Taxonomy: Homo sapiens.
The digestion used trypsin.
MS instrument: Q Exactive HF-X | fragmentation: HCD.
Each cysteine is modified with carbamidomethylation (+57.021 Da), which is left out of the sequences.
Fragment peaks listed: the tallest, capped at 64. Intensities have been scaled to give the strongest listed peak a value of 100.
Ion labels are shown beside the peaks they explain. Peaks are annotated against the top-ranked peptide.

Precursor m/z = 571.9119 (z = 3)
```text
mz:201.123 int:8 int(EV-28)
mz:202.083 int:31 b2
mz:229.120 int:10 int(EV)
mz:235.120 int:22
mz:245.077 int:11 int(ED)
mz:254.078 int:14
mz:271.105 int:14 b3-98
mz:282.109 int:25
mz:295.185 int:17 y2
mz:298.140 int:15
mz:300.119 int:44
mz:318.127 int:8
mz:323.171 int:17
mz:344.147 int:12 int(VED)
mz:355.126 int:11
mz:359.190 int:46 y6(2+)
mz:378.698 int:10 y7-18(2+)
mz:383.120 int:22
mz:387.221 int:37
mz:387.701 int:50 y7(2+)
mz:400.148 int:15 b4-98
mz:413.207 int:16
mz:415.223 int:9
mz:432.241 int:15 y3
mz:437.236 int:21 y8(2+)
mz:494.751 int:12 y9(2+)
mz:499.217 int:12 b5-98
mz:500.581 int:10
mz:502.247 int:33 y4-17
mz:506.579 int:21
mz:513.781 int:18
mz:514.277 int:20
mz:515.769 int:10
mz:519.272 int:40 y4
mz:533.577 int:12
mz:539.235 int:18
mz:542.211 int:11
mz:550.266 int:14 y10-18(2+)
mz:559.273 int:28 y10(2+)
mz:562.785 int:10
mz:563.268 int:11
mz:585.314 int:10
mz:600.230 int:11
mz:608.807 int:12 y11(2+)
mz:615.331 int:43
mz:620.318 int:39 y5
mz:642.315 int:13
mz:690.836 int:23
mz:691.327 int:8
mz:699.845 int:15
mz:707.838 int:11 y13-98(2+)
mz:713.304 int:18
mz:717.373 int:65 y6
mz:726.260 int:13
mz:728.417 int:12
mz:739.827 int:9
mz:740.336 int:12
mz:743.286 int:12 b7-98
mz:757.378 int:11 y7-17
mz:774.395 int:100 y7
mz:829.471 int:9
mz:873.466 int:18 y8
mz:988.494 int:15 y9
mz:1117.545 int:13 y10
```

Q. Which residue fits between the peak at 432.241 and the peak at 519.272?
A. The spacing of 87.031 matches serine (S), whose residue mass is 87.032.

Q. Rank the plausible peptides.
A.
1. SNS[Phospho]EVEDVGPTSHNR[Label:13C(6)] (prob. 98%)